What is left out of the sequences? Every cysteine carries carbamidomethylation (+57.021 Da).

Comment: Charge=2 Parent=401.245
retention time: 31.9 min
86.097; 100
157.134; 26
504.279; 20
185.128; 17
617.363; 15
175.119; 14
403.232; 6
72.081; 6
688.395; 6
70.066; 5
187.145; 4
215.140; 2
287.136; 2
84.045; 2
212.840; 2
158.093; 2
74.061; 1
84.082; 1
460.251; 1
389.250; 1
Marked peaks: 175.12 is y1 +R | 403.23 is y3 +VE | 504.28 is y4 +T | 617.36 is y5 +I | 688.40 is y6 +A | 185.13 is b2 +LA | 158.09 is y1-NH3 | 287.14 is y2-NH3 | 157.13 is a2 | 187.15 is int(IT-CO) | 215.14 is int(IT) | 72.08 is Imm-V | 74.06 is Imm-T | 84.05 is Imm-E-H2O | 86.10 is Imm-L/I
Proposed peptide: LAITVER
Assignment confidence: firm
Monoisotopic mass: 800.4756 Da
Explained intensity: 96%
Bond coverage: 5 of 6
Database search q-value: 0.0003
Stretches of unproven order: V5-E6

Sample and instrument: Biological source: Microbacterium sp. Sample details: strain: HG3. Peptides were generated by digestion with trypsin. Instrument | Q Exactive HF.